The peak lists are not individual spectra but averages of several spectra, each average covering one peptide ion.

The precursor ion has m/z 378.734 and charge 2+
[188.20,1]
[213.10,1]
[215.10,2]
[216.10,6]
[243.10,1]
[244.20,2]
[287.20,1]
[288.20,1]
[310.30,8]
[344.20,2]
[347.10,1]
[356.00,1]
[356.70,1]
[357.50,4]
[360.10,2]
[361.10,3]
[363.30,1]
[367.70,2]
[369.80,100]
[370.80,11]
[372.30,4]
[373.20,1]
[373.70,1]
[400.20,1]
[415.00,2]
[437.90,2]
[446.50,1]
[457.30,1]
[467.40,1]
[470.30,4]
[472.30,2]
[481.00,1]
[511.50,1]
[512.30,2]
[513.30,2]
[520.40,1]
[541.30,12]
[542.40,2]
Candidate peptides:
- NTAILPK, 85%
Modifications: none
Monoisotopic mass: 755.4541 Da
Explained intensity: 68%
Cleavages seen: 3 of 6
Protein: Enhancer of mRNA-decapping protein 3 (edc3, O94752)
Organism: Schizosaccharomyces pombe
Order not fixed by the main ion series: N1-T2, P6-K7
Peak labels: 244.20 = y2 +PK, 470.30 = y4 +IL, 541.30 = y5 +A, 216.10 = b2 +NT, 513.30 = b5 +AIL, 372.30 = a4, 369.80 = p-H2O 2+, 542.40 = y5 13C

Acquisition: This sample is of Schizosaccharomyces pombe origin. Which fragmentation method? CID. Fragment tolerance: 0.5 m/z.